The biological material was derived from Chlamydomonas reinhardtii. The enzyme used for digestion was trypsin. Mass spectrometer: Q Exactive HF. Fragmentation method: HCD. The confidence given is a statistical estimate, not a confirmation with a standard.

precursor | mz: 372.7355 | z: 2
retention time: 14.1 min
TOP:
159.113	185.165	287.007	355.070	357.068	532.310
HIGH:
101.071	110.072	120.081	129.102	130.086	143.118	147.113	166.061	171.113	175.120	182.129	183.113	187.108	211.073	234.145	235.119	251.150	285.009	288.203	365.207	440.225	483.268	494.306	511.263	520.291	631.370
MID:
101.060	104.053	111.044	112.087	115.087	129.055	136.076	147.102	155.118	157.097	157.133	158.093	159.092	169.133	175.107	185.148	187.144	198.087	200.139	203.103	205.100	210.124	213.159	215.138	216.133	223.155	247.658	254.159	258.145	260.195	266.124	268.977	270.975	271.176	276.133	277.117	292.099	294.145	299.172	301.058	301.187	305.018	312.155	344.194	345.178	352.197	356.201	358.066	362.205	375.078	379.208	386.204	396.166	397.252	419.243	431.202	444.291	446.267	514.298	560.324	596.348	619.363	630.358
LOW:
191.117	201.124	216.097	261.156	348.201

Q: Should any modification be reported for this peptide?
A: Modifications to report: none.

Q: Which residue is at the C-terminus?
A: K = lysine.

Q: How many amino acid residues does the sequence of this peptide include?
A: Residue count: 7.

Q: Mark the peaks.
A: 101.071 [imm(Q)]; 129.102 [y1-H2O]; 130.086 [y1-NH3]; 147.113 [y1]; 185.165 [a2]; 213.159 [b2]; 216.133 [y2-H2O]; 234.145 [y2]; 258.145 [y5-NH3++]; 299.172 [internal GLQ]; 344.194 [y3-H2O]; 345.178 [y3-NH3]; 362.205 [y3]; 386.204 [internal GLQS]; 514.298 [y5-H2O]; 532.310 [y5]; 631.370 [y6]

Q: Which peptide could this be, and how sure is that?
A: LVGLQSK
Reliability: 0.99

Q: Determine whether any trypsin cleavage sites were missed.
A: Zero.

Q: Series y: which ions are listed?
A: y1, y2, y3, y5 and y6.

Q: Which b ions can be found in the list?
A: b2.